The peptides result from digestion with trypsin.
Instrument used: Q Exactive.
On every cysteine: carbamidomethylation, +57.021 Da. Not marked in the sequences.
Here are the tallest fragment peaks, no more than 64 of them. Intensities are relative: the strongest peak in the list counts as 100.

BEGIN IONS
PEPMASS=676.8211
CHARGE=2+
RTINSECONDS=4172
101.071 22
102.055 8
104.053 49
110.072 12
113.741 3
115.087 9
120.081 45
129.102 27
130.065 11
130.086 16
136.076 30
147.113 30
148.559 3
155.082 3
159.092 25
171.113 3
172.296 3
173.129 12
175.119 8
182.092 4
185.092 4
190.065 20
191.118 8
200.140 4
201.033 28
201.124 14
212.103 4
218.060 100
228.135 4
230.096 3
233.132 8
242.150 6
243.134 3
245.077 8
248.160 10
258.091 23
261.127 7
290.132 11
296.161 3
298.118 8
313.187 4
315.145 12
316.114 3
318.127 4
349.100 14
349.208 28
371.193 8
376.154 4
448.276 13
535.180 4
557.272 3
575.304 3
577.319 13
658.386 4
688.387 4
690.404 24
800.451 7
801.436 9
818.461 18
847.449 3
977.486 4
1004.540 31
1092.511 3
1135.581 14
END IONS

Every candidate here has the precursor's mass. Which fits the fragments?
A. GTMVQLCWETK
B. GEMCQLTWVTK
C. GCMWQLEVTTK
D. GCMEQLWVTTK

C

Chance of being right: 99%
Peak annotations:
ion	m/z
imm. Q	101.071
imm. E	102.055
imm. M	104.053
y1-H2O	129.102
y1-NH3	130.086
y1	147.113
imm. W	159.092
internal VT-CO	173.129
a2	190.065
internal VT	201.124
b2	218.060
internal QL	242.150
internal LE	243.134
y2	248.160
internal MW-CO	290.132
internal WQ	315.145
internal MW	318.127
b3	349.100
y3	349.208
internal QLE	371.193
y4	448.276
b4	535.180
internal WQLE	557.272
y5	577.319
y6	690.404
y7-H2O	800.451
y7-NH3	801.436
y7	818.461
y8	1004.540
y9	1135.581